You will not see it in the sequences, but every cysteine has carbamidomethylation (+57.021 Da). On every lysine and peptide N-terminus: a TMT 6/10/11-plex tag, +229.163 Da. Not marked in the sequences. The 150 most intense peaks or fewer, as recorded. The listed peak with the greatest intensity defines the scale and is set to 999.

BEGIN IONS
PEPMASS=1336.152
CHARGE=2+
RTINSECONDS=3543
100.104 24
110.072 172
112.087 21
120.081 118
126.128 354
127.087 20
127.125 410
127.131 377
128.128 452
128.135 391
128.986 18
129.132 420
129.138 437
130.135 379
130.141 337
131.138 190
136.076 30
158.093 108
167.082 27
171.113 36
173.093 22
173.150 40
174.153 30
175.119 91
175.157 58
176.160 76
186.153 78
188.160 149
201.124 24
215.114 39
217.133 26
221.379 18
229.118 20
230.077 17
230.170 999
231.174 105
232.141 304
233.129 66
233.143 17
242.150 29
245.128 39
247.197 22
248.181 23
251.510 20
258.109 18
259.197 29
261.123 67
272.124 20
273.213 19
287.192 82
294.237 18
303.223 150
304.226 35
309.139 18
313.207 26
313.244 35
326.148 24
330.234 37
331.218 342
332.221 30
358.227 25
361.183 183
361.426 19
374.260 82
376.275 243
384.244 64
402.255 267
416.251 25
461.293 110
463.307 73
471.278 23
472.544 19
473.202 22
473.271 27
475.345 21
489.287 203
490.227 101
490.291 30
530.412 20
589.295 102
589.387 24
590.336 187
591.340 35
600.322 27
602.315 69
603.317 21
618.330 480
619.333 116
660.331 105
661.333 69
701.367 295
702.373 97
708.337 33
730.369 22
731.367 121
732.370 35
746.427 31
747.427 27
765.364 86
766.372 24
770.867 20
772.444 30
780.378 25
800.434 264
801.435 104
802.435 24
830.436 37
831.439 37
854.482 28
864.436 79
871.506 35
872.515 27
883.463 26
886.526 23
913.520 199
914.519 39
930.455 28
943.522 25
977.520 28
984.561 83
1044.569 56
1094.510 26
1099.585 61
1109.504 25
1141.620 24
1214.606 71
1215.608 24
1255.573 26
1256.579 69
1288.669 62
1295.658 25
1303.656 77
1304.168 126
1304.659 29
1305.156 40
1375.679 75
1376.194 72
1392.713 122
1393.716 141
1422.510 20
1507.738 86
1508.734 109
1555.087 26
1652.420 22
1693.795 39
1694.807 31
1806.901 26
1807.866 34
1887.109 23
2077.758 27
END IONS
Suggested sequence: TASEM[Oxidation]VLADDNFSTIVAAVEEGR at M+1 (tentative, 50%) or TASEM[Oxidation]VLADDN[Deamidated]FSTIVAAVEEGR (doubtful, 5%)
Deamidation and a 13C precursor both add about 1 Da.
Neutral mass: 2670.289 Da (M+1 peak)
Peak identities under the best match:
175.119  y1+
232.141  y2+
361.183  y3+
490.227  y4+
589.295  y5+
660.331  y6+
731.367  y7+
830.436  y8+
943.522  y9+
1044.569  y10+
1392.713  y13+
1507.738  y14+
1693.795  y16+
1806.901  y17+
331.218  b1+
402.255  b2+
489.287  b3+
618.330  b4+
765.364  b5+
864.436  b6+
977.520  b7+
158.093  y1-NH3+
215.114  y2-NH3+
473.202  y4-NH3+
1375.679  y13-NH3+
384.244  b2-H2O+
471.278  b3-H2O+
600.322  b4-H2O+
701.367  b5-CH4SO+
800.434  b6-CH4SO+
913.520  b7-CH4SO+
984.561  b8-CH4SO+
1099.585  b9-CH4SO+
1214.606  b10-CH4SO+
303.223  a1+
374.260  a2+
461.293  a3+
590.336  a4+
1303.656  parent-CH4SO++
171.113  int(VA)
201.124  int(VE-CO)
229.118  int(VE)
230.077  int(DN)
242.150  int(VAA)
112.087  imm. R-NH3
120.081  imm. F
230.170  tag ion
126.128  tag reporter
127.125  tag reporter
127.131  tag reporter
128.128  tag reporter
128.135  tag reporter
129.132  tag reporter
129.138  tag reporter
130.135  tag reporter
130.141  tag reporter
131.138  tag reporter
231.174  tag ion isotope
233.143  y2+ isotope
304.226  a1+ isotope
332.221  b1+ isotope
490.291  b3+ isotope
591.340  a4+ isotope
619.333  b4+ isotope
661.333  y6+ isotope
702.373  b5-CH4SO+ isotope
732.370  y7+ isotope
766.372  b5+ isotope
801.435  b6-CH4SO+ isotope
802.435  b6-CH4SO+ 2nd isotope
831.439  y8+ isotope
914.519  b7-CH4SO+ isotope
1215.608  b10-CH4SO+ isotope
1304.168  parent-CH4SO++ isotope
1304.659  parent-CH4SO++ 2nd isotope
1305.156  parent-CH4SO++ 3rd isotope
1393.716  y13+ isotope
1508.734  y14+ isotope
1694.807  y16+ isotope

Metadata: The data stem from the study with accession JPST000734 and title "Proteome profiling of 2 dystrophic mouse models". Sample organism: Mus musculus. Sample conditions: strain: C57BL/6 background; material: tibialis anterior muscle; health: mixed: healthy and Duchenne muscular dystrophy models; multiplexed genotypes: wild type, mdx, mdx52 (3 mice each); fraction: IEF fraction 26. Cleaved with trypsin. Acquisition: HCD on Q Exactive.